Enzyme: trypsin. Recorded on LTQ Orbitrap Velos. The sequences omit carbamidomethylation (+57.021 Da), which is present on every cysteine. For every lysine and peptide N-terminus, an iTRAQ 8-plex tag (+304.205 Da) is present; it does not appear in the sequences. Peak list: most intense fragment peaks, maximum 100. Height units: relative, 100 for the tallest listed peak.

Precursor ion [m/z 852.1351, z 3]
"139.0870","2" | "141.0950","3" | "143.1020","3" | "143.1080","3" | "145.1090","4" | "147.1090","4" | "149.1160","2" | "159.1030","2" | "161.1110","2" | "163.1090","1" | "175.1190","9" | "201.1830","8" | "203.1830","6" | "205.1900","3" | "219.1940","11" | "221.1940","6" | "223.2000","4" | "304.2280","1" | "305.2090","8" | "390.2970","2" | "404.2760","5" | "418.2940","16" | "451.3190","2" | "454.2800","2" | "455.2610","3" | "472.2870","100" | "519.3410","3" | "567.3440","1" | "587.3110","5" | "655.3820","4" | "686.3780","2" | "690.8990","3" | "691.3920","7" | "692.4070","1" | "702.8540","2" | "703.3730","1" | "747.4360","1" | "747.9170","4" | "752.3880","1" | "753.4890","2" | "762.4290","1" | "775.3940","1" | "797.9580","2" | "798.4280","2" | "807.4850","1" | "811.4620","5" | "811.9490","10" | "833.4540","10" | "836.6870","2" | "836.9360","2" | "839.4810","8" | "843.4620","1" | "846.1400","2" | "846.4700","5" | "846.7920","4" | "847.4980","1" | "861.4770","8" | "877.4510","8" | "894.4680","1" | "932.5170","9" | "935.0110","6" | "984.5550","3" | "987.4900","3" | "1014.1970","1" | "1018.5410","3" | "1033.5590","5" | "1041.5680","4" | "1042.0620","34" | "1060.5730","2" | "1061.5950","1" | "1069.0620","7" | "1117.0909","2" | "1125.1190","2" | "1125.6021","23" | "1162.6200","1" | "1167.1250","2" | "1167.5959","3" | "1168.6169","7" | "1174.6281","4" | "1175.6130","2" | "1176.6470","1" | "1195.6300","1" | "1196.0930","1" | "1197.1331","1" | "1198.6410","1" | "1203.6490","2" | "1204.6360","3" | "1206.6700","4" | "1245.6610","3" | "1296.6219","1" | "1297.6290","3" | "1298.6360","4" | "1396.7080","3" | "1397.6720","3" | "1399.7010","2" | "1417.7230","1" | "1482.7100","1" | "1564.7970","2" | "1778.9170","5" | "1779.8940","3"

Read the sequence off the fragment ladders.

For precursor m/z 852.1351 and charge 3+: neutral mass 2553.383 Da.

Starting from water plus a proton (19.018), the y series reads from the C-terminus:
y1 175.1190: +156.1012 = R
y? 472.2870: +297.1680 = an unassigned stretch
y? 587.3110: +115.0240 = D
y? 686.3780: +99.0670 = V
y? 833.4540: +147.0760 = F
y? 932.5170: +99.0630 = V
y? 1060.5730: +128.0560 = Q
y? 1174.6281: +114.0551 = N
y? 1245.6610: +71.0329 = A
The whole peptide (MH+) lies 1308.73 above the last y ion, matching an unassigned stretch

Reading from the N-terminal end, the b series starts at a proton (1.007):
b1 418.2940: +417.2867 = L/I with the terminal +304.21
b2 519.3410: +101.0470 = T
b4 691.3920: +172.0510 = maybe D + G; order not shown
b5 762.4290: +71.0370 = A
b6 877.4510: +115.0220 = D

From b 877.4510, y 1245.6610 and the neutral mass: 432.29 = K(+304.21)

Together the steps give LT[gap 172.0510]ADKANQVFVD[gap 297.1680]R, with each open stretch written as its mass. Mass does not tell L from I, so L stands for either.

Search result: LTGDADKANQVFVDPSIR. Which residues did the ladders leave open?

The gap of 172.0510 is GD, calculated 172.048.
The gap of 297.1680 is PSI, calculated 297.169.
Its calculated mass is 2553.401 Da, and the precursor gives 2553.383.

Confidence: very strong
Assignments: 175.1190 -> y(1), 305.2090 -> tag ion, 390.2970 -> a(1), 418.2940 -> b(1), 454.2800 -> y(4)-H2O, 455.2610 -> y(4)-NH3, 472.2870 -> y(4), 519.3410 -> b(2), 587.3110 -> y(5), 655.3820 -> b(7)++, 686.3780 -> y(6), 690.8990 -> b(8)++, 691.3920 -> b(4), 747.9170 -> b(9)++, 762.4290 -> b(5), 811.9490 -> b(10)++, 833.4540 -> y(7), 839.4810 -> y(12)++, 846.1400 -> precursor-H2O+++, 846.4700 -> precursor-NH3+++, 861.4770 -> b(11)++, 877.4510 -> b(6), 932.5170 -> y(8), 935.0110 -> b(12)++, 984.5550 -> b(13)++, 1018.5410 -> y(16)++, 1033.5590 -> b(14)-NH3++, 1042.0620 -> b(14)++, 1060.5730 -> y(9), 1069.0620 -> y(17)++, 1125.1190 -> b(16)-H2O++, 1125.6021 -> b(16)-NH3++, 1174.6281 -> y(10), 1245.6610 -> y(11)